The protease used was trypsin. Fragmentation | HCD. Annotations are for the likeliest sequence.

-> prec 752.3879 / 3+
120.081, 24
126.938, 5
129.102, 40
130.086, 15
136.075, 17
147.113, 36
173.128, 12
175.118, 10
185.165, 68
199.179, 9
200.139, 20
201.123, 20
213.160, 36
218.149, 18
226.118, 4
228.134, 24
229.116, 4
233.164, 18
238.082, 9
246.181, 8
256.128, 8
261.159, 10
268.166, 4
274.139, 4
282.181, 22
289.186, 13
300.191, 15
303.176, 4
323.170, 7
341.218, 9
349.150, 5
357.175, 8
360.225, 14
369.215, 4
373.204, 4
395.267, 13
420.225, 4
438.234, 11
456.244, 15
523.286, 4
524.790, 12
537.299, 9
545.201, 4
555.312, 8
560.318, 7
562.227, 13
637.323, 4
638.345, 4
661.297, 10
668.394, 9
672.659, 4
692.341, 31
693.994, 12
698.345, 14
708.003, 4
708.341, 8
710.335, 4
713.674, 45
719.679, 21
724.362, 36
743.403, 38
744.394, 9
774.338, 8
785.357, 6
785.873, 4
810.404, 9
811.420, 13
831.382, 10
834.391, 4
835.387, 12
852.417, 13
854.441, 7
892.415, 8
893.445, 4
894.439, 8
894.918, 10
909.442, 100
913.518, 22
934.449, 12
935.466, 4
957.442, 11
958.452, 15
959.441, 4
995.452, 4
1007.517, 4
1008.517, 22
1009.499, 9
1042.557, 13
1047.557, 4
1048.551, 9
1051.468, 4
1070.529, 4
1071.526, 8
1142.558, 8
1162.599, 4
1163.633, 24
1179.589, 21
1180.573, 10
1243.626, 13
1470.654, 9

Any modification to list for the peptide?
Yes: oxidation on M11.

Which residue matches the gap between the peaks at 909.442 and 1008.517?
The peaks are 99.075 apart, matching valine (V) with residue mass 99.068.

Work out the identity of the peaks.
{"y1-H2O": 129.102, "y1-NH3": 130.086, "immonium Y": 136.075, "y1": 147.113, "a2": 185.165, "y2-H2O": 200.139, "y2-NH3": 201.123, "b2": 213.160, "y2": 218.149, "int. SSV-H2O": 256.128, "int. SSV": 274.139, "b3-H2O": 282.181, "y3": 289.186, "b3": 300.191, "int. NYA": 349.150, "y4": 360.225, "int. SSVV": 373.204, "b4-H2O": 395.267, "y5": 523.286, "y6": 637.323, "b7-H2O": 668.394, "y7": 724.362, "y16²⁺": 785.357, "y8-NH3": 835.387, "y8": 852.417, "y9-NH3": 892.415, "y9": 909.442, "y10": 1008.517, "y12": 1179.589, "y15": 1470.654}

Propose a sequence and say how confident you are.
VISISSVVGSM(+15.99)GNVGQSNYAAAK (confidence 0.90)

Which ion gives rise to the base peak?
The identity of the m/z 909.442 peak is y9: the last 9 residues (GQSNYAAAK), charge 1+.

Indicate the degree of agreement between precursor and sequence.
Calculated m/z: 752.3827; error: +6.9 ppm.

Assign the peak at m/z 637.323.
Assignment for m/z 637.323: y6, i.e. the last 6 residues (NYAAAK), charge 1+.

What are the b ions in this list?
b2 and b3.